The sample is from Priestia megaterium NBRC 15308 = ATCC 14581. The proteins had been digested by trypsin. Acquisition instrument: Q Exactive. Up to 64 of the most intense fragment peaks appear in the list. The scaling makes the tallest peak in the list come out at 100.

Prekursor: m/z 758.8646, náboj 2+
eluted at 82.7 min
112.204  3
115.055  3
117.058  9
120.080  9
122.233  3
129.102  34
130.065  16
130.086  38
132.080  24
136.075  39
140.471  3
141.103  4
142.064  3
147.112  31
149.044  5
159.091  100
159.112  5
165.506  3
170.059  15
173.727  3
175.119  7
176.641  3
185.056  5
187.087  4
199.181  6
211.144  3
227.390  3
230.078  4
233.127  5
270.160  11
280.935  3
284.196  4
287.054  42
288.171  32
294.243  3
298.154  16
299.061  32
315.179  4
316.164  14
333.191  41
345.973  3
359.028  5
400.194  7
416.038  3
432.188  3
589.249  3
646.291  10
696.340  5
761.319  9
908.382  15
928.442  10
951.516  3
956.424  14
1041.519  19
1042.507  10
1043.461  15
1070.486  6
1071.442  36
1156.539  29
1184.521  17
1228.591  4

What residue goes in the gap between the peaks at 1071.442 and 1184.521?
The gap amounts to 113.079; the matching residue is leucine or isoleucine (L/I) at residue mass 113.084.

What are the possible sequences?
#1 DNPYRDFYIWK, probability 0.99

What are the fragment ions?
147.11 is y1 | 333.19 is y2 | 230.08 is b2 | 646.29 is b5 | 761.32 is b6 | 908.38 is b7 | 1071.44 is b8 | 1184.52 is b9 | 129.10 is y1-H2O | 130.09 is y1-NH3 | 315.18 is y2-H2O | 316.16 is y2-NH3 | 1156.54 is a9 | 120.08 is F immonium | 136.08 is Y immonium | 159.09 is W immonium

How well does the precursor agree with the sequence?
Calculated m/z 758.8646 implies an error of 0.0 ppm.